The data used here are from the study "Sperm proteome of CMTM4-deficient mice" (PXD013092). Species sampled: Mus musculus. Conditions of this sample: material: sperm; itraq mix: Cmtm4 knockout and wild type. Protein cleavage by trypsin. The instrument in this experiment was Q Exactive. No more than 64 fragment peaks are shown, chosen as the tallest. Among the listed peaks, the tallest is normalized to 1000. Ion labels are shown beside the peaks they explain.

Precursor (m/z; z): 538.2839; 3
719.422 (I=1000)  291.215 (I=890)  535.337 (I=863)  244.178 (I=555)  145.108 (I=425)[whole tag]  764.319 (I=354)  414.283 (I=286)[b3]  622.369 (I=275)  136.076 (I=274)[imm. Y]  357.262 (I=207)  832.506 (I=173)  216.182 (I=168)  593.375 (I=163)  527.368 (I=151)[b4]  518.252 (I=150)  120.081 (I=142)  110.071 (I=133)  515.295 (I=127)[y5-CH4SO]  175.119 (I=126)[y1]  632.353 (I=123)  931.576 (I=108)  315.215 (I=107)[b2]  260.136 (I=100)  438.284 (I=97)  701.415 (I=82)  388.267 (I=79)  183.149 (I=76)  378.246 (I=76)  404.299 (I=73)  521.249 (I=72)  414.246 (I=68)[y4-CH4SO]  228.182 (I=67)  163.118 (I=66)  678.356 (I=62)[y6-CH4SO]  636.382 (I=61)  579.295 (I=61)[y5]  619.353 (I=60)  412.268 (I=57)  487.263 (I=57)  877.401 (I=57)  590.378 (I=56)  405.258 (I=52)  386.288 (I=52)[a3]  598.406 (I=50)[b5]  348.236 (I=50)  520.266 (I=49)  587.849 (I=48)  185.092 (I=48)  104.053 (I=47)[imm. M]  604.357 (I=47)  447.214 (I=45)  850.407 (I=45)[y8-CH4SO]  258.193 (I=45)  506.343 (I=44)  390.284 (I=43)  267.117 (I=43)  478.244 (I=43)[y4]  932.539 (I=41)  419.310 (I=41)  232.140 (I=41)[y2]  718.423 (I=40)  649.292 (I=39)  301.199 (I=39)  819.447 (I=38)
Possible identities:
1. (+144.10)-GIVIATGDYTVM(+15.99)GR, 90%
Mods: an iTRAQ 4-plex tag on the N-terminus and oxidation on M12 | Chemical formula: C67[13C]3H117N18[15N]O22S | Matched intensity: 21% | Cleavages seen: 8 of 13 | Neutral mass: 1611.830 Da | Residues the ladder does not order: G1-I2, T6-Y9, V11-M12